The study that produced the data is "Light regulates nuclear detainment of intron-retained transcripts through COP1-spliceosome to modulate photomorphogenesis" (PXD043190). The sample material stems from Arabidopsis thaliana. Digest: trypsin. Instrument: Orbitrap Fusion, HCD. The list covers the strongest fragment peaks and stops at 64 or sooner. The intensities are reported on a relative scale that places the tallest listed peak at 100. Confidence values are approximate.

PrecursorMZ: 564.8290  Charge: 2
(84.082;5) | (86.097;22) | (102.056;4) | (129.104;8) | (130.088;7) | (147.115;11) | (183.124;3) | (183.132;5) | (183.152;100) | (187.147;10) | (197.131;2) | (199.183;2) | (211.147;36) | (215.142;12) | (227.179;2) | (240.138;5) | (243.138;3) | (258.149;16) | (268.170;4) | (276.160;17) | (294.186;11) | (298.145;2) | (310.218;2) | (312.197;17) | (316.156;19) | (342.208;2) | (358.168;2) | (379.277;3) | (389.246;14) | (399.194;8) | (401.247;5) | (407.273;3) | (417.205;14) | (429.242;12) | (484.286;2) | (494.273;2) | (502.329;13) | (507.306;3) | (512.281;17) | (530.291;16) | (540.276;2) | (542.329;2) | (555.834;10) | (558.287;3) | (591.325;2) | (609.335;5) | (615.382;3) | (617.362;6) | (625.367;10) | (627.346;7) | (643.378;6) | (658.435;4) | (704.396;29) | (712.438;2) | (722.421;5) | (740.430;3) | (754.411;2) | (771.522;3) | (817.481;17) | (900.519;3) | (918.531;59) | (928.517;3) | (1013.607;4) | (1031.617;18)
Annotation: {"y1": 147.115, "y2": 276.160, "y3": 389.246, "y4": 502.329, "y5": 617.362, "y6": 704.396, "y7": 817.481, "y8": 918.531, "y9": 1031.617, "b2": 211.147, "b3": 312.197, "b6": 627.346, "b7": 740.430, "y1-H2O": 129.104, "y1-NH3": 130.088, "y2-H2O": 258.149, "y8-H2O": 900.519, "y9-H2O": 1013.607, "y9-H2O++": 507.306, "b3-H2O": 294.186, "b4-H2O": 407.273, "b6-H2O": 609.335, "b7-H2O": 722.421, "a2": 183.152, "a7": 712.438, "prec-H2O++": 555.834, "int LT-CO": 187.147, "int LT-H2O": 197.131, "int LI-CO": 199.183, "int LT": 215.142, "int LI": 227.179, "int IE": 243.138, "int ISD-H2O": 298.145, "int ISD": 316.156, "int DLI": 342.208, "int TISD": 417.205, "int ISDL": 429.242, "Imm-K-NH3": 84.082, "Imm-L/I": 86.097, "Imm-E": 102.056}
Sequence: PLTISDLIEK (99%)
PTMs: none
Elemental formula: C51H89N11O17
Cleavages seen: 9 of 9
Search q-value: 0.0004
Measured neutral mass: 1127.643 Da
Termini: one end was not made by the enzyme